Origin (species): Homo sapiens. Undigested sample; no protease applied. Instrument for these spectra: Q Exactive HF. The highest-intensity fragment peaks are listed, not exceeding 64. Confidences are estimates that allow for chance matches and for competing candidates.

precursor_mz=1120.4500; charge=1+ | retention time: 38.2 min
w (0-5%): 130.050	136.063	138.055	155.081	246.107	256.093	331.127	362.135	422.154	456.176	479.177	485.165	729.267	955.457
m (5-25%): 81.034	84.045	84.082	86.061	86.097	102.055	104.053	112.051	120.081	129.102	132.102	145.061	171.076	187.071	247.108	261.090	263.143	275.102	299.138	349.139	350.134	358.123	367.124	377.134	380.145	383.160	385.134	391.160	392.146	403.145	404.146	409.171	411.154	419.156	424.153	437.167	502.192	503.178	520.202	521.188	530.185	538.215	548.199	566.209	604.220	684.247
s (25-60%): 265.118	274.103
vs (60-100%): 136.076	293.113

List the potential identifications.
{"YESGEYEML": 0.99}

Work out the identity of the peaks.
84.045  Imm-E-H2O
86.097  Imm-L/I
102.055  Imm-E
104.053  Imm-M
132.102  y1
136.076  Imm-Y
145.061  int. SG
187.071  int. GE
256.093  int. ESG-H2O
261.090  int. EM
263.143  y2
265.118  a2
274.103  int. ESG
293.113  b2
350.134  int. GEY
380.145  b3
403.145  int. ESGE
404.146  int. EYE-H2O
409.171  a4
419.156  b4-H2O
422.154  int. EYE
424.153  int. YEM
437.167  b4
479.177  int. GEYE
538.215  a5
548.199  b5-H2O
566.209  b5
729.267  b6